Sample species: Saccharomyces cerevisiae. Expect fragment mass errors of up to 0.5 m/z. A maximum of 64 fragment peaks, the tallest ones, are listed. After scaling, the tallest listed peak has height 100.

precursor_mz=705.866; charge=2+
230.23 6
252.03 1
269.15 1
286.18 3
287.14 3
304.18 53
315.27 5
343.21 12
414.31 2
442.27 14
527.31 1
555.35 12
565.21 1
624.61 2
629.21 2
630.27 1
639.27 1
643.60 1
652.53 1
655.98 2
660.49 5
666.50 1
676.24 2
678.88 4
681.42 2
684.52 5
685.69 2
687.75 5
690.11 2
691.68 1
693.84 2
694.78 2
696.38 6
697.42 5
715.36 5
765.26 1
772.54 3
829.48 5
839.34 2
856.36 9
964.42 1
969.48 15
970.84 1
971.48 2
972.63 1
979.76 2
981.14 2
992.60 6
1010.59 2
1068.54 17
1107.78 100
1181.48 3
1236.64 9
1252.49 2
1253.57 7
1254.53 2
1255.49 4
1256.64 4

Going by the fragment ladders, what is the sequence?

The precursor appears at m/z 705.866 with charge 2+; its neutral mass is 1409.717 Da.

Stepping through the y ions from the C-terminus, beginning from water plus a proton (19.018):
y2 304.18: +285.16 = a mass that would fit E + R, or V + W
y ion 696.38: +392.20 = a gap, left open
y ion 856.36: +159.98 = C(+57.02)
y ion 969.48: +113.12 = L/I
y ion 1068.54: +99.06 = V
MH+ minus the last y ion: 342.18 = L/I with the terminal +229.16

b ladder, starting at 1.007 for a proton, read from the N-terminus:
b1 343.21: +342.20 = L/I with the terminal +229.16
b2 442.27: +99.06 = V
b3 555.35: +113.08 = L/I
b4 715.36: +160.01 = C(+57.02)
b5 772.54: +57.18 = G
b6 829.48: +56.94 = G
b7 992.60: +163.12 = Y
b8 1107.78: +115.18 = D
b9 1236.64: +128.86 = E
From the end of the b ladder to the whole peptide (MH+, less water): 156.07 = R

We match the spectrum to [+229.1629]-LVIC[+57.0215]GGYDER, calculated mass 1409.718 Da. The mass differences alone cannot distinguish L from I.

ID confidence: firm, 99%
Peak identities:
  286.18 y2-H2O
  287.14 y2-NH3
  304.18 y2
  315.27 a1
  343.21 b1
  414.31 a2
  442.27 b2
  555.35 b3
  696.38 y6
  715.36 b4
  772.54 b5
  829.48 b6
  856.36 y7
  969.48 y8
  992.60 b7
  1068.54 y9
  1107.78 b8
  1236.64 b9